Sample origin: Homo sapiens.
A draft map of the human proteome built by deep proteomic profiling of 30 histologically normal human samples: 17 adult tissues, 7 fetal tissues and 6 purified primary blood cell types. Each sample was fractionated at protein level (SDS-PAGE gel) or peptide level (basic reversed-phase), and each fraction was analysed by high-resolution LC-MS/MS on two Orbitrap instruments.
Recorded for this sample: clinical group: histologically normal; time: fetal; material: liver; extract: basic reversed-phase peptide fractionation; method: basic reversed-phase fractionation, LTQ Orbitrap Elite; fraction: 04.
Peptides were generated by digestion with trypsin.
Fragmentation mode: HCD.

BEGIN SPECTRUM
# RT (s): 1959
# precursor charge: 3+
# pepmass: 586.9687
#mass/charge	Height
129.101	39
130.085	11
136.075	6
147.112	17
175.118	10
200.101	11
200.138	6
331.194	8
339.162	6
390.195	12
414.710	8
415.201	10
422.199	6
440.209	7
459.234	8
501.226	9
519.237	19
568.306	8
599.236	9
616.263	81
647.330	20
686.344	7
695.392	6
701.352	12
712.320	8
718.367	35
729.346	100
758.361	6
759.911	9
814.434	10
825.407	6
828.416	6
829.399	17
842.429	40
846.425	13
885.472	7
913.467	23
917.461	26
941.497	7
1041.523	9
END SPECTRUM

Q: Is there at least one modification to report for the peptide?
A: Yes. What should be reported: carbamylation on the N-terminus.

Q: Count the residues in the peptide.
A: Residues: 15.

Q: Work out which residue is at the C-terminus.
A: That is lysine (K).

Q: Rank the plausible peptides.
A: (carb)-ASREEILAQAKENEK
Match probability: 99%

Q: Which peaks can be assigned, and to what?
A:
129.101  y1-H2O
130.085  y1-NH3
147.112  y1
200.101  int AQ
200.138  int AK
390.195  y3
414.710  y7-H2O 2+
415.201  y7-NH3 2+
459.234  y8 2+
501.226  y4-H2O
519.237  y4
599.236  b5-NH3
616.263  b5
647.330  y5
701.352  y12 2+
712.320  b6-NH3
718.367  y6
729.346  b6
814.434  a7
825.407  b7-NH3
828.416  y7-H2O
829.399  y7-NH3
842.429  b7
846.425  y7
885.472  a8
913.467  b8
917.461  y8
1041.523  b9

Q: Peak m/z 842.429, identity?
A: m/z 842.429 is b7: the first 7 residues (ASREEIL), charge 1+.

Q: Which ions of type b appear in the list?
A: b5, b6, b7, b8 and b9.

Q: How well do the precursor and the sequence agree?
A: By calculation the m/z is 586.9709, which means an error of -3.7 ppm.

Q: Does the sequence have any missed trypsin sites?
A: The chain stayed uncut after R3 and K11, which makes 2.